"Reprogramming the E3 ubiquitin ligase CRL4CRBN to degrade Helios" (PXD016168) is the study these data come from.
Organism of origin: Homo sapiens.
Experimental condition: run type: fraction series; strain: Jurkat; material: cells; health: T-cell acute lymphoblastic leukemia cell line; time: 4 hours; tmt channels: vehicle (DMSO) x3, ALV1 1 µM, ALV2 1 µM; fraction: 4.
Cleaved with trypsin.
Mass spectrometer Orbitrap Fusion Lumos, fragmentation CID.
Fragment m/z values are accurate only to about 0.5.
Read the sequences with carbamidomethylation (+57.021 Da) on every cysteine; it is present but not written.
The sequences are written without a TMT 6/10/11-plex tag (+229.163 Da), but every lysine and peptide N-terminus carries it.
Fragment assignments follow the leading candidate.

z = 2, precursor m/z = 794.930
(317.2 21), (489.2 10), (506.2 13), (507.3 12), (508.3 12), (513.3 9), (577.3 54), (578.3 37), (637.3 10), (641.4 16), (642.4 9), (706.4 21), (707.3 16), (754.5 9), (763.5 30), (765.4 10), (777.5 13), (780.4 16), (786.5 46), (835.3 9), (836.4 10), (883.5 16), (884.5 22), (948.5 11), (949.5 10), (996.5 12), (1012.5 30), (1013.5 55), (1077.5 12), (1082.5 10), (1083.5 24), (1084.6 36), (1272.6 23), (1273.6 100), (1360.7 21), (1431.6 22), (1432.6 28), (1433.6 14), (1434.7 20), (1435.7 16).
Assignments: 506.2 -> y4, 577.3 -> y5, 706.4 -> y6, 835.3 -> y7, 948.5 -> y8, 1272.6 -> y11, 637.3 -> y11^2, 317.2 -> b1, 513.3 -> b3, 641.4 -> b4, 754.5 -> b5, 883.5 -> b6, 1012.5 -> b7, 1083.5 -> b8, 489.2 -> y4-NH3
Possible peptides: {"SPVQLEEAPFSR": "firm"}
Mods: only the fixed ones | Monoisotopic mass: 1587.8460 Da | Backbone bonds with an ion: 7 of 11 | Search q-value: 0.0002 | Protein: Protein phosphatase 1 regulatory subunit 12C (PPP1R12C, Q9BZL4) | Species: Homo sapiens | Observed mass: 1587.845 Da | Residues the ladder does not order: P2-V3, P9-R12